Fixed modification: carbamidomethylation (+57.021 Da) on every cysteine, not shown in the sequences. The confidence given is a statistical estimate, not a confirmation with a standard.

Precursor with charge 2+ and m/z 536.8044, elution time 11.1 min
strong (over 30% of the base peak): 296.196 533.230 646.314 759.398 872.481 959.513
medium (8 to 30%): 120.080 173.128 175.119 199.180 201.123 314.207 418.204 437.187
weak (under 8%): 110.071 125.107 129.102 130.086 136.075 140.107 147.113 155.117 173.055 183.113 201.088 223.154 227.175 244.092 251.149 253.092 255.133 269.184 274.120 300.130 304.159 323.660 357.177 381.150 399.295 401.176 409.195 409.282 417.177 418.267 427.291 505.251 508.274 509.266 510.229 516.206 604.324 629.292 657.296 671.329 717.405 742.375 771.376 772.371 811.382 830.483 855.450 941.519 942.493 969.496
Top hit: LSLLLDNER
ID confidence: confident, 99%
Mods: none | Theoretical neutral mass: 1071.5924 Da | Error: +1.7 ppm | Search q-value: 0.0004 | Measured neutral mass: 1071.594 Da
Marked peaks:
173.128	a2
175.119	y1
183.113	b2-H2O
199.180	LL-CO internal
201.123	b2
227.175	LL internal
244.092	NE internal
296.196	b3-H2O
304.159	y2
314.207	b3
323.660	y5++
399.295	a4
401.176	y3-NH3
409.282	b4-H2O
418.204	y3
427.291	b4
516.206	y4-NH3
533.230	y4
629.292	y5-NH3
646.314	y5
742.375	y6-NH3
759.398	y6
855.450	y7-NH3
872.481	y7
942.493	y8-NH3
959.513	y8

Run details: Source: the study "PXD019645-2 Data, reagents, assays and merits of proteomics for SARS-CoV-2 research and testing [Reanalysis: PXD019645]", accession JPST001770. Digestion was done with trypsin. The mass spectrometer used for acquisition was Orbitrap Fusion Lumos.